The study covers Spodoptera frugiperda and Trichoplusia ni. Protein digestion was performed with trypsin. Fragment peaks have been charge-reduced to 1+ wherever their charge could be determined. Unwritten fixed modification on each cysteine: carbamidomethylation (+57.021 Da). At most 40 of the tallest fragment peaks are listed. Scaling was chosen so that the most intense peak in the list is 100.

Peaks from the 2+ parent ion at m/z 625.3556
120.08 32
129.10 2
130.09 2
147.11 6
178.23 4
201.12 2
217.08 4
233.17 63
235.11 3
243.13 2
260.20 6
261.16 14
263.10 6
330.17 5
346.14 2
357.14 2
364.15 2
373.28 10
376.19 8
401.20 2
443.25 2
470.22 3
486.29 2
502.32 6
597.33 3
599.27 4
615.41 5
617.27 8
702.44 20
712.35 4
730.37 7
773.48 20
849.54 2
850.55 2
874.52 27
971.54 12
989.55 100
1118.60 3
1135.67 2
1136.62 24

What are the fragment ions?
147.11 (y1+), 260.20 (y2+), 373.28 (y3+), 502.32 (y4+), 615.41 (y5+), 702.44 (y6+), 773.48 (y7+), 874.52 (y8+), 989.55 (y9+), 1136.62 (y10+), 261.16 (b2+), 376.19 (b3+), 129.10 (y1-H2O+), 130.09 (y1-NH3+), 971.54 (y9-H2O+), 1118.60 (y10-H2O+), 233.17 (a2+), 201.12 (internal SL), 217.08 (internal DT), 235.11 (internal FD-CO), 243.13 (internal LE), 263.10 (internal FD), 330.17 (internal SLE), 346.14 (internal FDT-H2O), 364.15 (internal FDT), 401.20 (internal ASLE), 443.25 (internal SLEL), 120.08 (F immonium)

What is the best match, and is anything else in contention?
LFDTASLELLK, 99%

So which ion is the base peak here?
The signal at m/z 989.55 corresponds to y9+, namely the last 9 residues (DTASLELLK), charge 1+.